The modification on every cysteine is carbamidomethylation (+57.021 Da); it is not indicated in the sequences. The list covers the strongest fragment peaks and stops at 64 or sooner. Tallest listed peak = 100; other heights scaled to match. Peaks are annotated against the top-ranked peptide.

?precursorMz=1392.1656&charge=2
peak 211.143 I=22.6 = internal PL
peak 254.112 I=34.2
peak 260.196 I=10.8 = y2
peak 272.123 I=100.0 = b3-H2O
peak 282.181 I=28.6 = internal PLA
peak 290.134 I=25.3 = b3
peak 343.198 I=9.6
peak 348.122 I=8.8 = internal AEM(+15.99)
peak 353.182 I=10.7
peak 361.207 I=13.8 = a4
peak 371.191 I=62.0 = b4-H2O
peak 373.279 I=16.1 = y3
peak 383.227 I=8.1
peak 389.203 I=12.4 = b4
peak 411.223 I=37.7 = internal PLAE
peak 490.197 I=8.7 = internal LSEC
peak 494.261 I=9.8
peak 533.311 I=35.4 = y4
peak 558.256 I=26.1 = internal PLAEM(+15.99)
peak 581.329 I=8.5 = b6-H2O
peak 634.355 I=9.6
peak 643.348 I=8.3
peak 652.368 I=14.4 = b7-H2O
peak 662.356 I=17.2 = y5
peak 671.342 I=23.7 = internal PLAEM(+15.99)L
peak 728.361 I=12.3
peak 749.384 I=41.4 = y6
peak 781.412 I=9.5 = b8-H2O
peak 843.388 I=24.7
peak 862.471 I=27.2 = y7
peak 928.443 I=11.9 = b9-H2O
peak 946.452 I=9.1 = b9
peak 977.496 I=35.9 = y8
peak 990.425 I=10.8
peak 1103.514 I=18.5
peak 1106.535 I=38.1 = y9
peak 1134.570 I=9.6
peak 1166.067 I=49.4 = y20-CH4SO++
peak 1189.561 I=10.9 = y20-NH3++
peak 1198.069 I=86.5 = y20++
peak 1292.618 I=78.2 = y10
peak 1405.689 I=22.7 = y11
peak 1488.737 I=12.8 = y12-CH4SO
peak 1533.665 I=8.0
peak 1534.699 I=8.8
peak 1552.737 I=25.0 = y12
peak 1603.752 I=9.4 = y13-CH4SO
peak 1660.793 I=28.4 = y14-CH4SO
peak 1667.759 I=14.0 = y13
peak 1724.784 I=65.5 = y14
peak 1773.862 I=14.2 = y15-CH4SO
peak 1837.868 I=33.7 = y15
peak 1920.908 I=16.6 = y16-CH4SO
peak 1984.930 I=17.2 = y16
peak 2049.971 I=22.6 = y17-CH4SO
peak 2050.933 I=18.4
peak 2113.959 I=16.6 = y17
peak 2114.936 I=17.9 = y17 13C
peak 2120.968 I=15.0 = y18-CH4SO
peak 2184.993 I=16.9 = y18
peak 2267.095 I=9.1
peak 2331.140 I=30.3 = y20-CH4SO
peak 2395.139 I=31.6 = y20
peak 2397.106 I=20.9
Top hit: TSTVPLAEM(+15.99)LGDM(+15.99)IWEDLSECLIK - almost certain
Mods: oxidation on M9 and oxidation on M13 | Bonds covered: 19 of 23 | Source protein: Centromere/kinetochore protein zw10 homolog (ZW10, O43264) | Residues: 321-344 | Species: Homo sapiens | Observed mass: 2782.317 Da

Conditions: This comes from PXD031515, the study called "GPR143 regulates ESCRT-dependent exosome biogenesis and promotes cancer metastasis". Sample: Homo sapiens. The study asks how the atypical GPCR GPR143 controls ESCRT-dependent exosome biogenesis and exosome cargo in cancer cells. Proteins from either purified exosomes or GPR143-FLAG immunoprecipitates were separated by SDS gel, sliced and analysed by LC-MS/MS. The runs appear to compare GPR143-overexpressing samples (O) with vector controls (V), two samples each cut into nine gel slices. Acquisition instrument: Q Exactive.